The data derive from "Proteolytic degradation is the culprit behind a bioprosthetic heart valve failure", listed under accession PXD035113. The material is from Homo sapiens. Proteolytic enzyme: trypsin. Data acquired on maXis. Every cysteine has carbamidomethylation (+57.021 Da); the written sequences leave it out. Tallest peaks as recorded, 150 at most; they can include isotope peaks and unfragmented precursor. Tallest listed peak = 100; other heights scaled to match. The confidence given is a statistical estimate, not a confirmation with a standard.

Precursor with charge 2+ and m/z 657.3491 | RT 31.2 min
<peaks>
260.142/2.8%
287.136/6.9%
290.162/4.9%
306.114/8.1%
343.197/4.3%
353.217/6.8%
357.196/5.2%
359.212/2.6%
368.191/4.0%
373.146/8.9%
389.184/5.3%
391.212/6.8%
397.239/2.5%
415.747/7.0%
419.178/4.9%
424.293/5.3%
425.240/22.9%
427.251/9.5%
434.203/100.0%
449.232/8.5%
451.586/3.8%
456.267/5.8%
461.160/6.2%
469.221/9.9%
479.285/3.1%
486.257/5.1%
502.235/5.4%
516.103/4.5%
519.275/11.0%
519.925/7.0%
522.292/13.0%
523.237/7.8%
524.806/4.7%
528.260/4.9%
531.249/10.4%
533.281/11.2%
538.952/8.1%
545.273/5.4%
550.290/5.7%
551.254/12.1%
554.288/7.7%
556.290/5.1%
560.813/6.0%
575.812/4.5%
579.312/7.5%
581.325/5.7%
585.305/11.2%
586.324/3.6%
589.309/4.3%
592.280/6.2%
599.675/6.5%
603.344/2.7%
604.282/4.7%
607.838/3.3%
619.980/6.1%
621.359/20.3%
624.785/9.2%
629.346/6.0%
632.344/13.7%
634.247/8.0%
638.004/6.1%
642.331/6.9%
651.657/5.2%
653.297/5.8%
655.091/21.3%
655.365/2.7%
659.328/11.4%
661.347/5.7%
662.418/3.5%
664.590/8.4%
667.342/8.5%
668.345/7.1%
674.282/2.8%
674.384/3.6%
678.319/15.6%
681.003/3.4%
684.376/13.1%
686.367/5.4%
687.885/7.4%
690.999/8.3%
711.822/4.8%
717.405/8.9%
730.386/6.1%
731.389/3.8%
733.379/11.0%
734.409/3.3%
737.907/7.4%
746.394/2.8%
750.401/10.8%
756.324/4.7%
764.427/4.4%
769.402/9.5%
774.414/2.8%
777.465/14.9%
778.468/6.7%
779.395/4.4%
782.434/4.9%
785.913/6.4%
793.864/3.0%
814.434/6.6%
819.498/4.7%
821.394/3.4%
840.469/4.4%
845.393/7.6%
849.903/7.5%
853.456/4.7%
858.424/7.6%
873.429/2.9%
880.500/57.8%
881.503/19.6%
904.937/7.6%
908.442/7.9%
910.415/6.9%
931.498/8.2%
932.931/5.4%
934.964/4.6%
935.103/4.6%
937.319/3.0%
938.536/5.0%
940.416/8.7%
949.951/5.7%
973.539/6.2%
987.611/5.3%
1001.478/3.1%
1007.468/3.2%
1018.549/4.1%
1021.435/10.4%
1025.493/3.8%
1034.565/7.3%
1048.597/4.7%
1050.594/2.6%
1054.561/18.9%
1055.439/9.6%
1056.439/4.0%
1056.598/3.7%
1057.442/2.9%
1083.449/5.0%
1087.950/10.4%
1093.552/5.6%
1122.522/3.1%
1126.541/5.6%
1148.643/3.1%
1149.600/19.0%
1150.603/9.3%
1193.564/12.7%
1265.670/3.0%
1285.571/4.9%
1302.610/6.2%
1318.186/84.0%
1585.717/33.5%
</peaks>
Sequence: MKPVPDLVPGNF (99%)
Modifications: none
Chemical formula: C61H96N14O16S
Precursor error: -1.0 ppm
Matched intensity: 24%
Protein: Fibrinogen alpha chain (FGA, P02671)
Measured neutral mass: 1312.684 Da
Residues whose order the peaks leave open: M1-K2, P5-L7, P9-G10, N11-F12
Peaks accounted for: 260.142 = b2 | 357.196 = b3 | 368.191 = internal-VPGN | 391.212 = b7²⁺ | 425.240 = internal-VPDL | 434.203 = y4 | 456.267 = b4 | 522.292 = internal-PVPDL | 533.281 = y5 | 579.312 = internal-PDLVPG | 621.359 = internal-PVPDLV | 858.424 = y8 | 880.500 = b8 | 881.503 = b8 M+1 | 1034.565 = b10 | 1054.561 = y10